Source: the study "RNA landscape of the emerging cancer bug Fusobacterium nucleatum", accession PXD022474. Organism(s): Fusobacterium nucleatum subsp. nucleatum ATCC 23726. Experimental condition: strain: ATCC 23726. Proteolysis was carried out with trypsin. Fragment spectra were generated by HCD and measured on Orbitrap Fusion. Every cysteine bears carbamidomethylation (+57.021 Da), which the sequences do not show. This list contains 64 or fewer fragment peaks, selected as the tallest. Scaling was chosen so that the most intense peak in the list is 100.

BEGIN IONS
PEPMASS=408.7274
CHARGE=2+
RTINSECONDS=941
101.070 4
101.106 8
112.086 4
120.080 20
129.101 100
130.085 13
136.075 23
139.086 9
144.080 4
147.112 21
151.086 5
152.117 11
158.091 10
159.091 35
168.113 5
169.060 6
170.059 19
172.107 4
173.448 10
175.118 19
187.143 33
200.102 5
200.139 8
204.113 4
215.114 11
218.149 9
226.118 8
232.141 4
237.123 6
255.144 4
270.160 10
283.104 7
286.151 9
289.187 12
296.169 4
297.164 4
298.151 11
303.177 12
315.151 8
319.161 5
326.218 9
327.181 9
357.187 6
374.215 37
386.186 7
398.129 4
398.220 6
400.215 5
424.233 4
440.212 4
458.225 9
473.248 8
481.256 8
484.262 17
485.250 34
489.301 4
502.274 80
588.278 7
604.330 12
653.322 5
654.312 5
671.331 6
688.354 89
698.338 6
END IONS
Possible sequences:
#1 KWQAAGR (prob. 0.99)
Modified residues: none; Calculated monoisotopic mass: 815.4402 Da; Intensity explained: 44%; Bonds covered: 6 of 6; From protein: Oxidoreductase, 2-nitropropane dioxygenase family protein (HMPREF0397_0307, D5RAS2); Location: 159-165; Taxon: Fusobacterium nucleatum; Observed mass: 815.440 Da; Order not fixed by the main ion series: none
Fragment ions: 101.070 imm(Q) | 101.106 a1 | 112.086 imm(R-NH3) | 158.091 y1-NH3 | 159.091 imm(W) | 172.107 int QA-CO | 175.118 y1 | 200.102 int QA | 215.114 y2-NH3 | 232.141 y2 | 286.151 y3-NH3 | 303.177 y3 | 357.187 y4-NH3 | 374.215 y4 | 386.186 int WQA | 400.215 p-NH3++ | 485.250 y5-NH3 | 502.274 y5 | 671.331 y6-NH3 | 688.354 y6